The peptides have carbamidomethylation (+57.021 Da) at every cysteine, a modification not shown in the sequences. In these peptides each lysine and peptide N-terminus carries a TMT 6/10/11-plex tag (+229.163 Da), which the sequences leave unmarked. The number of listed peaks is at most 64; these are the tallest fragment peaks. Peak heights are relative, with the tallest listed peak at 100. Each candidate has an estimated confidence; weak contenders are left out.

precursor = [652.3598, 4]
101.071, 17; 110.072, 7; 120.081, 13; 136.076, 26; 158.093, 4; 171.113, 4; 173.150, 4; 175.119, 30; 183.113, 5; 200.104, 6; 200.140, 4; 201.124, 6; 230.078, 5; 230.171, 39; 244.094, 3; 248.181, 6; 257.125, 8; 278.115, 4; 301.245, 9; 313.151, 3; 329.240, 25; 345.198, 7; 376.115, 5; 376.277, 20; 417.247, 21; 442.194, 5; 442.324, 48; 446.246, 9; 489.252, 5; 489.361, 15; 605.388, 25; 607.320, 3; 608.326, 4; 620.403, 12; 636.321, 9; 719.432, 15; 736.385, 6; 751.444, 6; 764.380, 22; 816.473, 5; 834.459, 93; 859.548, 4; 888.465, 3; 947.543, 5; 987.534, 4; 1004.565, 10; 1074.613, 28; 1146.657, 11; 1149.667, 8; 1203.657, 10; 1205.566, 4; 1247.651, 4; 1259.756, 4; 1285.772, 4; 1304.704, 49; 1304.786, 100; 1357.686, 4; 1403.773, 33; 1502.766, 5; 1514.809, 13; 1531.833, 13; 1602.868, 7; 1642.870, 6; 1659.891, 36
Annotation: {"y1+ +R": 175.12, "y3+ +LE": 417.25, "y7+": 1074.61, "y9+ +TE": 1304.70, "y11+ +QV": 1531.83, "y12+ +A": 1602.87, "y13+ +G": 1659.89, "b1+ +V": 329.24, "b2+ +L": 442.32, "b3+ +Y": 605.39, "b4+ +N": 719.43, "b5+ +D": 834.46, "b6+ +L": 947.54, "b7+ +G": 1004.57, "b9+ +AQ": 1203.66, "b11+ +VT": 1403.77, "y1-NH3+": 158.09, "y13-NH3+": 1642.87, "b7-NH3+": 987.53, "b12-H2O+": 1514.81, "a1+": 301.25, "internal LG": 171.11, "internal VT-H2O": 183.11, "internal AQ": 200.10, "internal VT": 201.12, "internal ND": 230.08, "internal QD": 244.09, "internal GAQ": 257.13, "internal YN": 278.12, "imm(Q)": 101.07, "imm(Y)": 136.08, "tag ion": 230.17}
Match: VLYNDLGAQVTEGKQDLER, probability 0.99
Elemental formula: C108[13C]8H190N28[15N]2O37; Theoretical neutral mass: 2605.4117 Da; Mass error: -0.6 ppm; Matched intensity: 65%; Bond coverage: 14 of 18; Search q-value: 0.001; Protein: Utrophin (UTRN, P46939); Neutral mass: 2605.410 Da; Residues the ladder does not order: G13-D16, L17-E18

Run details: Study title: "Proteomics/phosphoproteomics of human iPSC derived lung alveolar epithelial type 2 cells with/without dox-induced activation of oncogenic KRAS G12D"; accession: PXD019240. The origin of the sample is Homo sapiens. Sample conditions: strain: iPSC line with NKX2-1 GFP and SFTPC tdTomato reporters; material: iPSC-derived alveolar epithelial type 2 cells; genotype: doxycycline-inducible KRAS G12D in AAVS1; extract: whole proteome; tmt mix: doxycycline vs vehicle. Enzyme used for proteolysis: trypsin. For these measurements the instrument was Q Exactive HF-X. These are deconvoluted peaks, so an ion of higher charge, the precursor included, can appear at its 1+ m/z.